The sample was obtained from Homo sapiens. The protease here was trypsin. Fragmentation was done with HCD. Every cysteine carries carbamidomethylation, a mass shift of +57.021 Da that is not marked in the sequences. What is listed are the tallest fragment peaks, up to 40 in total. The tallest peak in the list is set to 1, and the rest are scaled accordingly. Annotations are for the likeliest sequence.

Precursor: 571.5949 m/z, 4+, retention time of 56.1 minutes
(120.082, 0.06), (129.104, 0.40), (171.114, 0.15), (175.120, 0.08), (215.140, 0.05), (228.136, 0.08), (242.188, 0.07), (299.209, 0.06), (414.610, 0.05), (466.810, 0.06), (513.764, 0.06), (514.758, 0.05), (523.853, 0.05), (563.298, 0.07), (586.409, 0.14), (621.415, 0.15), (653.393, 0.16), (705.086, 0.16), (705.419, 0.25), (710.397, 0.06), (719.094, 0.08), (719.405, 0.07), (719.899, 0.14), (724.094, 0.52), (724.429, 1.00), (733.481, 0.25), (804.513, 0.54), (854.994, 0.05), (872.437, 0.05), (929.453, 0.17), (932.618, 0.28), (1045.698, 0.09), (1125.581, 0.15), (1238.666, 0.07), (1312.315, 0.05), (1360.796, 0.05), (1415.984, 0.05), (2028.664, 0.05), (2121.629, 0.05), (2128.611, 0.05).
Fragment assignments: 724.429: y20+++ isotope; 804.513: y7+; 724.094: y20+++; 932.618: y8+; 705.419: y19+++ isotope; 733.481: y6+; 705.086: y19+++; 171.114: b2+; 621.415: y11++; 586.409: y5+; 1045.698: y9+; 175.120: y1+; 228.136: b3+; 1238.666: b12+; 242.188: int(IK); 120.082: immonium F; 466.810: y8++; 414.610: y11+++
Call: IGGVTERMPTPVIKAFGILKR
Estimated probability: 99%
Molecular formula: C104H179N29O26S
Explained intensity: 67%
Cleavages seen: 10 of 20
Source protein: Fumarate hydratase, mitochondrial (FH, P07954)
Location: 81-101
Protein's organism: Homo sapiens